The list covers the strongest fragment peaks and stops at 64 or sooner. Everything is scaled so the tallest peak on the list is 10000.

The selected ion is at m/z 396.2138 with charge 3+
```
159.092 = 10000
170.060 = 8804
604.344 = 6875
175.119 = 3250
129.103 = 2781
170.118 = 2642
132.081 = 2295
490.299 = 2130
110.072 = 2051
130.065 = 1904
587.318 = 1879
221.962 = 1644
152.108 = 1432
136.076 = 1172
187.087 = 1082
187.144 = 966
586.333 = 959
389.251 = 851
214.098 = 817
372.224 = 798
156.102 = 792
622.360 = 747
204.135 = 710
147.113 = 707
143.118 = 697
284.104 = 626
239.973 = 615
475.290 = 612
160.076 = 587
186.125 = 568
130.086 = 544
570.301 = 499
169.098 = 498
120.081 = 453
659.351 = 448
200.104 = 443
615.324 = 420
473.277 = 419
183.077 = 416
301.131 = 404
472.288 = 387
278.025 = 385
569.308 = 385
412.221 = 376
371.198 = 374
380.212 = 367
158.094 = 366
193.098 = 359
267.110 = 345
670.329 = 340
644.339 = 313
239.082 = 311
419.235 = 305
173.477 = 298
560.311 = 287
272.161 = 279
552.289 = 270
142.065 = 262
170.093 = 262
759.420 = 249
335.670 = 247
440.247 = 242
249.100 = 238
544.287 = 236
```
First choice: VAQEHFGK[hydroxyisobutyryl]GK
Certainty: tentative
Lower-ranked matches: none close
Neutral mass: 1185.620 Da
Annotation:
110.07: immonium H
120.08: immonium F
129.10: y1-18
130.09: y1-17
143.12: a2
147.11: y1
186.13: y2-18
204.14: y2
380.21: y6^2+
475.29: y4
544.29: y9^2+
622.36: y5
759.42: y6

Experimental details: Sample from Mus musculus. The peptides result from digestion with trypsin. Acquisition: HCD on Q Exactive Plus.